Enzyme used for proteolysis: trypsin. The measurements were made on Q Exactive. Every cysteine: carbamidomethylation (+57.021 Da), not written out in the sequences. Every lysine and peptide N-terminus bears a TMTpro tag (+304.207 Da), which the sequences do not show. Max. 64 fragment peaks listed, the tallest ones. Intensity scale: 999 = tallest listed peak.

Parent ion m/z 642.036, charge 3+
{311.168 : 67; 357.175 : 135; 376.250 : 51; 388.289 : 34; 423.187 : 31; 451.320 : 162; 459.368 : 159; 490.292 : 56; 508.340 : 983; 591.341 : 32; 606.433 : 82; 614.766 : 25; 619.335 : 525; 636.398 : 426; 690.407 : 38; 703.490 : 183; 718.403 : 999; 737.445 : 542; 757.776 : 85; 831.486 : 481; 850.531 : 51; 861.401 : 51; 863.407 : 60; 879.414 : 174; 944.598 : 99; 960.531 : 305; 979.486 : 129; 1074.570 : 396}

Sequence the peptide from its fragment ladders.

Precursor record: m/z 642.036 | charge 3+ | neutral mass 1923.086 Da.

Reading from the C-terminal end, the y series starts at water plus a proton (19.018):
y1 451.320: +432.302 = K(+304.21)
y2 508.340: +57.020 = G
y3 636.398: +128.058 = Q
y4 737.445: +101.047 = T
y5 850.531: +113.086 = L/I
From the end of the y ladder to the whole peptide (MH+): 1073.56 = a gap of unknown composition

Here is the b series, read from the N-terminus and starting from a proton (1.007):
b1 376.250: +375.243 = A with the terminal +304.21
b2 490.292: +114.042 = N
b3 619.335: +129.043 = E
b4 718.403: +99.068 = V
b5 831.486: +113.083 = L/I
b6 960.531: +129.045 = E
b7 1074.570: +114.039 = N

Peptide matched to the spectrum: ANEVLENLTQGK, computed mass 1923.092 Da. Telling L from I takes more than these masses.

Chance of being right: 0.99
What each peak is: 718.403 = b4, 508.340 = y2, 737.445 = y4, 619.335 = b3, 831.486 = b5, 636.398 = y3, 1074.570 = b7, 960.531 = b6, 451.320 = y1, 357.175 = int LEN, 490.292 = b2, 376.250 = b1, 850.531 = y5, 690.407 = a4, 591.341 = a3